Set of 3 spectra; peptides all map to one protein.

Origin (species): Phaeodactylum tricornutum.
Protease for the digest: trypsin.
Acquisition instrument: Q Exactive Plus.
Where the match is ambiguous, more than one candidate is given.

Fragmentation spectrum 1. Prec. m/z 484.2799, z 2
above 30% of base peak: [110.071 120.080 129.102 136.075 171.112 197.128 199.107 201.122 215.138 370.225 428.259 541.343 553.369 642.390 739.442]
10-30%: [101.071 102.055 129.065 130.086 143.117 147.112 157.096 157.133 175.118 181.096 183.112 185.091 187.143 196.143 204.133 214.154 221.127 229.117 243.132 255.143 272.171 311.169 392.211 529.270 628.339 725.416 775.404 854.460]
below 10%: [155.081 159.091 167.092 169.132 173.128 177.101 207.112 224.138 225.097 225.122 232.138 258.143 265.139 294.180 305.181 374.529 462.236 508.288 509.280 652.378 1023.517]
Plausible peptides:
- LDPTLGVPR (prob. 0.90)
Explained peaks: 541.343 is y5+ | 642.390 is y6+ | 428.259 is y4+ | 370.225 is y7++ | 739.442 is y7+ | 201.122 is a2+ | 175.118 is y1+ | 229.117 is b2+ | 272.171 is y2+ | 854.460 is y8+ | 255.143 is y2-NH3+
Likely co-fragmented peptide: QISPTFFVHSTGK (3+), giving 147.112 is y1+ | 204.133 is y2+ | 305.181 is y3+ | 392.211 is y4+ | 529.270 is y5+ | 628.339 is y6+ | 775.404 is y7+ | 1023.517 is y9+

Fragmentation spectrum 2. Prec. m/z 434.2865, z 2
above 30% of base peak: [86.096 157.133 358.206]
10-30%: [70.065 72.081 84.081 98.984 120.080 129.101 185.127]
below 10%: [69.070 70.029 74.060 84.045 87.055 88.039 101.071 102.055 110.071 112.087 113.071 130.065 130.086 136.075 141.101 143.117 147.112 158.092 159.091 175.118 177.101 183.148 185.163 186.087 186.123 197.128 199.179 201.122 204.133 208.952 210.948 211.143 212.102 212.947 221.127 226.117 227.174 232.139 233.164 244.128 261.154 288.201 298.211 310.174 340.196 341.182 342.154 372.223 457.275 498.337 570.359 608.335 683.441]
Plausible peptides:
- AIILVPNK (prob. 0.99)
Explained peaks: 86.096 is imm L/I | 358.206 is y3+ | 157.133 is a2+ | 70.065 is imm P | 72.081 is imm V | 129.101 is y1-H2O+ | 185.127 is b2+ | 84.081 is imm K-NH3 | 199.179 is int. II-CO | 212.102 is int. PN | 227.174 is int. II | 457.275 is y4+ | 147.112 is y1+ | 261.154 is y2+ | 130.086 is y1-NH3+ | 683.441 is y6+ | 197.128 is int. VP | 87.055 is imm N | 341.182 is y3-NH3+ | 298.211 is b3+ | 570.359 is y5+ | 244.128 is y2-NH3+ | 340.196 is y3-H2O+

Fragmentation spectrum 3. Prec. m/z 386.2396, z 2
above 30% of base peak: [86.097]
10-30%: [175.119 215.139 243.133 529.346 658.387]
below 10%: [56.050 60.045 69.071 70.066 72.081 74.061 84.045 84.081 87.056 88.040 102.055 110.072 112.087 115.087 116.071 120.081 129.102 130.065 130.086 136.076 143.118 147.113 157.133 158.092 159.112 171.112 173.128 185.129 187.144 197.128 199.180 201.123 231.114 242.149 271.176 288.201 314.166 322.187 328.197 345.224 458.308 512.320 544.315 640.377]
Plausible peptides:
- IEALGLR (prob. 0.99)
Explained peaks: 86.097 is imm L/I | 529.346 is y5+ | 215.139 is a2+ | 175.119 is y1+ | 658.387 is y6+ | 243.133 is b2+ | 143.118 is int. LG-CO | 102.055 is imm E | 345.224 is y3+ | 458.308 is y4+ | 84.045 is imm E-H2O | 158.092 is y1-NH3+ | 328.197 is y3-NH3+ | 157.133 is int. AL-CO | 242.149 is int. ALG | 640.377 is y6-H2O+ | 112.087 is imm R-NH3 | 271.176 is y2-NH3+ | 185.129 is int. AL | 512.320 is y5-NH3+ | 171.112 is int. LG | 288.201 is y2+

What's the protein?
P-loop containing nucleoside triphosphate hydrolase protein (PHATRDRAFT_45898, B7FZ31).

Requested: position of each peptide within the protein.
IEALGLR (106-112), AIILVPNK (175-182), LDPTLGVPR (318-326).

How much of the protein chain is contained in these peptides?
24 of 750 residues covered (3%).